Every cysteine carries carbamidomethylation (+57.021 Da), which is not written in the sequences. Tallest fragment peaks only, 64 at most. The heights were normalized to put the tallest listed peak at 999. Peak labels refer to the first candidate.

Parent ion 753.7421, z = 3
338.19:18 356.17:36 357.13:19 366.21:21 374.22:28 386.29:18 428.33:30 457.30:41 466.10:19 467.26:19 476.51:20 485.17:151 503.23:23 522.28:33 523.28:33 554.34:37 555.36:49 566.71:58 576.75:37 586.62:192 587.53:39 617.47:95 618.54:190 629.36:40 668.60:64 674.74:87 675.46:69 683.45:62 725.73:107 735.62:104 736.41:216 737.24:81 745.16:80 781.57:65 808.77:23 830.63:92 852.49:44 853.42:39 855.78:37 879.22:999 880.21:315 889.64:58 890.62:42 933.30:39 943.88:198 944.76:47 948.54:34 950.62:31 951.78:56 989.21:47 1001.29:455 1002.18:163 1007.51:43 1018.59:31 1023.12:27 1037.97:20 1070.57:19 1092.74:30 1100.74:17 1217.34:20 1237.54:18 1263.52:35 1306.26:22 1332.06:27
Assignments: 457.30 -> y8^2 | 618.54 -> y11^2 | 674.74 -> y12^2 | 725.73 -> y13^2 | 586.62 -> y16^3 | 943.88 -> y17^2 | 1001.29 -> y18^2 | 374.22 -> b3 | 356.17 -> b3-H2O | 485.17 -> b4-H2O or y4-H2O | 830.63 -> b15^2 or y15^2 | 879.22 -> y16^2 or b16^2
Suggested sequence: [+42.0106]-SEDEPPLTLPKPSLIPQEVK, probability 0.80
Neutral mass: 2258.204 Da

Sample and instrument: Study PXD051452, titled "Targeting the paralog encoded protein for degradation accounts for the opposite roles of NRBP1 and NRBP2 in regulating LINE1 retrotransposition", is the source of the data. The sample was prepared from Homo sapiens. The digestion used trypsin. MS2 resolution: low (0.5 m/z tolerance).